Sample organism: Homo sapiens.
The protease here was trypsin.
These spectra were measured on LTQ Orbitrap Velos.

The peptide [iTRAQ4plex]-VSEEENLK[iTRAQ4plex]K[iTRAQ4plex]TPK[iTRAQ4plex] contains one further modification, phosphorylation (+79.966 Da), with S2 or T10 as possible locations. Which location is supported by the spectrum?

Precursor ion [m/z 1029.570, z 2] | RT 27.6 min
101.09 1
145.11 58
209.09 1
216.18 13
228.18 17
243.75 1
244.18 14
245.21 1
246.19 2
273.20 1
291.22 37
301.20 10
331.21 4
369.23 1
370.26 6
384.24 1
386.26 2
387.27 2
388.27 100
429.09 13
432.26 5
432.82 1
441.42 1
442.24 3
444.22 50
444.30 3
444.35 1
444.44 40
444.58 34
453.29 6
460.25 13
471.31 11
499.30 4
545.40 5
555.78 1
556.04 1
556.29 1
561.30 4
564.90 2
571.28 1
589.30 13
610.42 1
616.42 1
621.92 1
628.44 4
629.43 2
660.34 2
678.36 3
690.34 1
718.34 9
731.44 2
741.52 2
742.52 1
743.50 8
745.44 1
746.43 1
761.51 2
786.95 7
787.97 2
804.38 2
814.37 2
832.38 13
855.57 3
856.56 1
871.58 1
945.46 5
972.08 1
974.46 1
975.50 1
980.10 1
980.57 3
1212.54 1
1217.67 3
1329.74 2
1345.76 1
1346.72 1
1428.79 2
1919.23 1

The modified site is T10, giving [iTRAQ4plex]-VSEEENLK[iTRAQ4plex]K[iTRAQ4plex]T[Phospho]PK[iTRAQ4plex]. Agreement with b3 at 460.25, b4 at 589.30 and b6 at 832.38 is found for T10 but not for S2.

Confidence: very high, 99%
Ions assigned: y1 291.22; y2 388.27; b1 244.18; b2 331.21; b3 460.25; b4 589.30; b5 718.34; b6 832.38; b7 945.46; b8 1217.67; b9 2+ 745.44; y1-H2O 273.20; y2-H2O 370.26; y3-H3PO4 471.31; y4-H3PO4 743.50; y6-H3PO4 2+ 564.90; y7-H3PO4 2+ 621.92; b3-H2O 442.24; b6-H2O 814.37; b10-H3PO4 2+ 786.95; a1 216.18; a3 432.26; a4 561.30; a5 690.34; a6 804.38; precursor-H3PO4 2+ 980.57; internal K[iTRAQ4plex]K[iTRAQ4plex] 545.40; whole tag 145.11